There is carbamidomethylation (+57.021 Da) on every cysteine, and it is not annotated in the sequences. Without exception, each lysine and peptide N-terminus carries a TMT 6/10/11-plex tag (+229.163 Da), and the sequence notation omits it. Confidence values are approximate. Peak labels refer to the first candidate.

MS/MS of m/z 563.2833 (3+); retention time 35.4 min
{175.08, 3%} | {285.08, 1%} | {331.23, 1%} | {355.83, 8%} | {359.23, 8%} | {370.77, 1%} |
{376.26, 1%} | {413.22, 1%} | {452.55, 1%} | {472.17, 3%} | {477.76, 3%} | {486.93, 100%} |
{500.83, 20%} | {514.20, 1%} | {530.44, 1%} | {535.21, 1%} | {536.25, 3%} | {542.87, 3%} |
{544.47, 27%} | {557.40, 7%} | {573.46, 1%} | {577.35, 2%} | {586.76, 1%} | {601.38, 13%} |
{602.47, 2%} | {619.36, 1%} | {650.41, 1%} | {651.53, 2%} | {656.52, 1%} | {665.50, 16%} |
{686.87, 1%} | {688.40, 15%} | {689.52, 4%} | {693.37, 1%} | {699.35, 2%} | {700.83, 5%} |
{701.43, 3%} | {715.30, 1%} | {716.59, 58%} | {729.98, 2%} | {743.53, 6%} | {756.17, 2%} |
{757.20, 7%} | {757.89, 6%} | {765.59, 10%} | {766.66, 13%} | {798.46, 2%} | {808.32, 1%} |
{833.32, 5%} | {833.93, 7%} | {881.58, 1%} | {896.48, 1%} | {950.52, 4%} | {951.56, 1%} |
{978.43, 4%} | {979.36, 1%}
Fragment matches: 175.08 is y_1 | 688.40 is y_6 | 486.93 is y_8 2+ | 472.17 is b_2 | 716.59 is b_4 | 500.83 is b_6 2+ | 700.83 is b_10 2+ | 477.76 is y_8-H2O 2+ | 699.35 is b_4-NH3 | 359.23 is y_3 or b_1 | 544.47 is y_9 2+ or b_7 2+ | 601.38 is y_5 or b_3 | 665.50 is y_11 2+ or b_9 2+ | 557.40 is precursor-H2O 3+ | 689.52 is y_6 M+1
Suggested sequence: EIEDFDSLEALR, carrying a sodium ion in place of a proton (+21.982 Da) at an undetermined site
Est. probability: 90%
Protein match: Ran GTPase-activating protein 1 (RANGAP1, P46060) | Residues: 44-55

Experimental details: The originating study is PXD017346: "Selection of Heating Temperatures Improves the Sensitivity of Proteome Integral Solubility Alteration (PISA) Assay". The biological source of the sample is Homo sapiens. Conditions of this sample: material: cell line lysate. Protease for the digest: trypsin. Acquired on Orbitrap Fusion with CID. The fragment scans are low resolution (about ±0.5 m/z).